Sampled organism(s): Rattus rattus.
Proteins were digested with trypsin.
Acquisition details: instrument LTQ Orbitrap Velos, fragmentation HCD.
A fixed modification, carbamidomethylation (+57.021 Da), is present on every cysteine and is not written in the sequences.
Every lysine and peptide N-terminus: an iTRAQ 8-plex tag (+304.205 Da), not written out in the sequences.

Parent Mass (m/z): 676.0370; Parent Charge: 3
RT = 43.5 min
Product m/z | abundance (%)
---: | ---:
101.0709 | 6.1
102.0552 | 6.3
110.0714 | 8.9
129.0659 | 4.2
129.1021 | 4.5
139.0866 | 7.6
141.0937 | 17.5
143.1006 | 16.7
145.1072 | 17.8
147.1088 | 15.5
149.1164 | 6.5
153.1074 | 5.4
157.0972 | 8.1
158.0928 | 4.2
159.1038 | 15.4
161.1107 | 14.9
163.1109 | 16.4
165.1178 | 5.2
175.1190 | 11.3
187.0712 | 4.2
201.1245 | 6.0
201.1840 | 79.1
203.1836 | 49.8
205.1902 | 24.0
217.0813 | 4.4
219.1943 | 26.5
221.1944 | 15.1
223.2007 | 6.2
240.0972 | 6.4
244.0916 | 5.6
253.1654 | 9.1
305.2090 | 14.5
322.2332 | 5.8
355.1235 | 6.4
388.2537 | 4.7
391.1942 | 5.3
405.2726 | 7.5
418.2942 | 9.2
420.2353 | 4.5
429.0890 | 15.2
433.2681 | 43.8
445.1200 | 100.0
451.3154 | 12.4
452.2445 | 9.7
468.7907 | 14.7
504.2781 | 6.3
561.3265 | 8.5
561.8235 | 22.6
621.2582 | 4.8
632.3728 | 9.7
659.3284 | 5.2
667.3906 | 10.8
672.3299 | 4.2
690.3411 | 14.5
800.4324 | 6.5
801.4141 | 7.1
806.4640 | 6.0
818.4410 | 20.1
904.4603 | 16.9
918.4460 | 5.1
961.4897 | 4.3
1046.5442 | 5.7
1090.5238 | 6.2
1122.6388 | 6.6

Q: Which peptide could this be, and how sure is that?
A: QQDLDGELRSEK
Estimated probability: 99%

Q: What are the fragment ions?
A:
ion	m/z
Q immonium	101.0709
E immonium	102.0552
cleaved tag	305.2090
a1	405.2726
b1	433.2681
y1	451.3154
y5++	468.7907
b2	561.3265
y7++	561.8235
b3-NH3	659.3284
y3	667.3906
y4-NH3	806.4640
b5	904.4603
b6	961.4897
b7	1090.5238
y7	1122.6388

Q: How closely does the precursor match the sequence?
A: Compared with the calculated m/z (676.0390), the error amounts to -3.0 ppm.

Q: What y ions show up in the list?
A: y1, y3, y5 and y7.